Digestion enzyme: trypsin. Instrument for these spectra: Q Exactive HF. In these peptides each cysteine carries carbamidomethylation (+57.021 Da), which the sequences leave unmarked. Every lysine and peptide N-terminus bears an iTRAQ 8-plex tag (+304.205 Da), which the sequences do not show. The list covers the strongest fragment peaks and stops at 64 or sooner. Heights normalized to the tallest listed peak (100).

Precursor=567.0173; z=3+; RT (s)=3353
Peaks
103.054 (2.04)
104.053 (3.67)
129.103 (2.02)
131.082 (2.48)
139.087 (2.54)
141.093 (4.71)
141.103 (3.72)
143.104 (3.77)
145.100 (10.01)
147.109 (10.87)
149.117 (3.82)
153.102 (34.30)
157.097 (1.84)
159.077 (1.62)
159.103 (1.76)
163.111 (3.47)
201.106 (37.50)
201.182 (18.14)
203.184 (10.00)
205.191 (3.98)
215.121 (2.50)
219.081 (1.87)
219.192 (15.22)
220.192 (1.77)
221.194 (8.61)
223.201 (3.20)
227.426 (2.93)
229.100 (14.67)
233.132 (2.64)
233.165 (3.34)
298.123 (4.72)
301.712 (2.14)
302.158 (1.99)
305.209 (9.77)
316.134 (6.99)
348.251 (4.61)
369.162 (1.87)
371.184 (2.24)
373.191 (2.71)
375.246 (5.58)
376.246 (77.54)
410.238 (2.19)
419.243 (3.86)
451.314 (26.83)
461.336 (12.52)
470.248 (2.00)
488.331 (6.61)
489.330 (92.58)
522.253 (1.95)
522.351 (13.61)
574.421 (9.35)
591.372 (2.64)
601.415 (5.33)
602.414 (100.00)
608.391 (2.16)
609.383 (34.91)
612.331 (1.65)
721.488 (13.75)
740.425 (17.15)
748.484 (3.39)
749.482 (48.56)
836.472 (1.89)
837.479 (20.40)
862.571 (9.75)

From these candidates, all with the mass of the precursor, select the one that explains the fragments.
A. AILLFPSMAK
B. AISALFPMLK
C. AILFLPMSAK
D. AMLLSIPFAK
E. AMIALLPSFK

Candidate C: AILFLPMSAK.

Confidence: confident
Peaks accounted for: immonium M 104.053, int SA-CO 131.082, int SA 159.077, int PM-CO 201.106, int PM 229.100, tag ion 305.209, a1 348.251, b1 376.246, y5-H2O++ 410.238, y5++ 419.243, y1 451.314, a2 461.336, b2 489.330, y2 522.351, a3 574.421, y3-H2O 591.372, b3 602.414, y3 609.383, a4 721.488, y4 740.425, b4 749.482, y5 837.479, b5 862.571